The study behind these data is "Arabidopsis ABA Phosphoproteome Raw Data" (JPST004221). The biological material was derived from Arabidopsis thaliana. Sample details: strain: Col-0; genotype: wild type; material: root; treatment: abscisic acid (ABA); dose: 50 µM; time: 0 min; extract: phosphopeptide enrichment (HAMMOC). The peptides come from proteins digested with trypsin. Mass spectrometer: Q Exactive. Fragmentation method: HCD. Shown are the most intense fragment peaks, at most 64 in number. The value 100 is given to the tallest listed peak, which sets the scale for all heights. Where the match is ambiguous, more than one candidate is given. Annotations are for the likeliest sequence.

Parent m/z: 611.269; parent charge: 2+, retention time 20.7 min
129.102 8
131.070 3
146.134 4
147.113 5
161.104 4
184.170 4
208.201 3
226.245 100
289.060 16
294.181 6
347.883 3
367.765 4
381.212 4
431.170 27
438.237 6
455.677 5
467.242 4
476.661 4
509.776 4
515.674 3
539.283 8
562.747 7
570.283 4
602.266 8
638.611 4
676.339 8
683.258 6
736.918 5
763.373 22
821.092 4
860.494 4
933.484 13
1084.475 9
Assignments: 147.11 = y1, 294.18 = y2, 381.21 = y3, 438.24 = y4, 539.28 = y5, 676.34 = y6, 763.37 = y7, 933.48 = y9, 467.24 = y9++, 1084.48 = y10, 289.06 = b2, 683.26 = b6, 129.10 = y1-H2O, 455.68 = b9-H2O++, 602.27 = precursor-H2O++
Call: HC[+47.9847]GISHTGSFK [90%]
Molecular formula: C50H76N16O18S
Monoisotopic mass: 1220.5244 Da
Explained intensity: 40%
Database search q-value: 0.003
Neutral mass: 1220.523 Da
Order taken from the database: G3-I4